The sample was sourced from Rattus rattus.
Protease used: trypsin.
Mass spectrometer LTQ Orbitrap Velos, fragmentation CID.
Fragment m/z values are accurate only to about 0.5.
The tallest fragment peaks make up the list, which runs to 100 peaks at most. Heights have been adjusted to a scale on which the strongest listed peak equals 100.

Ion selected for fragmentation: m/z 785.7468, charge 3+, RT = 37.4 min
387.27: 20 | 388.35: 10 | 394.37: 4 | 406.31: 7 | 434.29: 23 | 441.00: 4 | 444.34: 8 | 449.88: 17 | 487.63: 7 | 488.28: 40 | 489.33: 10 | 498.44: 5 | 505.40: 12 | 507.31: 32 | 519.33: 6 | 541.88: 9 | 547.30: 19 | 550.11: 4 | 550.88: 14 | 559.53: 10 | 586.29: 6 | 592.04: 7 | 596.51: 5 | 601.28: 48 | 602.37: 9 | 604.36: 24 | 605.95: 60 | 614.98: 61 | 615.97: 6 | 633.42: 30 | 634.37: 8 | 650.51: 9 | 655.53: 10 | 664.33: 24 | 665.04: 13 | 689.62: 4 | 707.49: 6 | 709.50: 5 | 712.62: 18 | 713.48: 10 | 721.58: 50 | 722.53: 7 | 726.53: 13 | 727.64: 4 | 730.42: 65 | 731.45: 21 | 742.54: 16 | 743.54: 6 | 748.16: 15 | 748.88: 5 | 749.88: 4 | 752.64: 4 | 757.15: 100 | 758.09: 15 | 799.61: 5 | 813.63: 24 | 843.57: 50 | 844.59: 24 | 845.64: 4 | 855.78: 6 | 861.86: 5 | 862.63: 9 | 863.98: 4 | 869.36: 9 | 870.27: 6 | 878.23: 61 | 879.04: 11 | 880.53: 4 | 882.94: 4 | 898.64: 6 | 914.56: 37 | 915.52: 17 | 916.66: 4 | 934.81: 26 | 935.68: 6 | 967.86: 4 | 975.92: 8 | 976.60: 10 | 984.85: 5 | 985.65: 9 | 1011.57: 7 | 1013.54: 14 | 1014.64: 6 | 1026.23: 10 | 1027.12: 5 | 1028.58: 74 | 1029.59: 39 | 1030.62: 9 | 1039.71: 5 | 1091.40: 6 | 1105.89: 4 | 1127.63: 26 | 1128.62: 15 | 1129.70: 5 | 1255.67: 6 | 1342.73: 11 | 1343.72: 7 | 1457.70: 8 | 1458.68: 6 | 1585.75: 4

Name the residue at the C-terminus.
R = arginine.

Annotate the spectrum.
y3 +PDR at 387.27, y4 +T at 488.28, y5 +I at 601.28, y6 +E at 730.42, y7 +L at 843.57, y8 +A at 914.56, y9 +N at 1028.58, y10 +V at 1127.63, y11 +Q at 1255.67, y12 +S at 1342.73, y13 +D at 1457.70, y14 +Q at 1585.75, y15++ +H at 861.86, b1 +[iTRAQ8plex]-T at 406.31, b2 +V at 505.40, b3 +Q at 633.42, b5 +HQ at 898.64, b5++ at 449.88, b6 +D at 1013.54, b6++ at 507.31, b7++ +S at 550.88, b8++ +Q at 614.98, b9++ +V at 664.33, b10++ +N at 721.58, b11++ +A at 757.15, b12++ +L at 813.63, b13++ +E at 878.23, b14++ +I at 934.81, y9-NH3 at 1011.57, b5-H2O at 880.53, b9-H2O++ at 655.53, b10-H2O++ at 712.62, b11-H2O++ at 748.16, a4 at 742.54, y17++ or b15-H2O++ at 975.92, y4 M+1 at 489.33, y5 M+1 at 602.37, b3 M+1 at 634.37, y6 M+1 at 731.45, y7 M+1 at 844.59, y8 M+1 at 915.52, b6 M+1 at 1014.64, y9 M+1 at 1029.59, y10 M+1 at 1128.62, y12 M+1 at 1343.72, y13 M+1 at 1458.68

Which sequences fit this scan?
[iTRAQ8plex]-TVQHQDSQVNALEITPDR
P(correct): 0.99

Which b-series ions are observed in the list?
b1, b2, b3, b5, b6, b7, b8, b9, b10, b11, b12, b13 and b14.

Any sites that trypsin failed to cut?
Count: 0.

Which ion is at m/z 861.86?
m/z 861.86 is assigned as y15++, that is, the last 15 residues (HQDSQVNALEITPDR), charge 2+.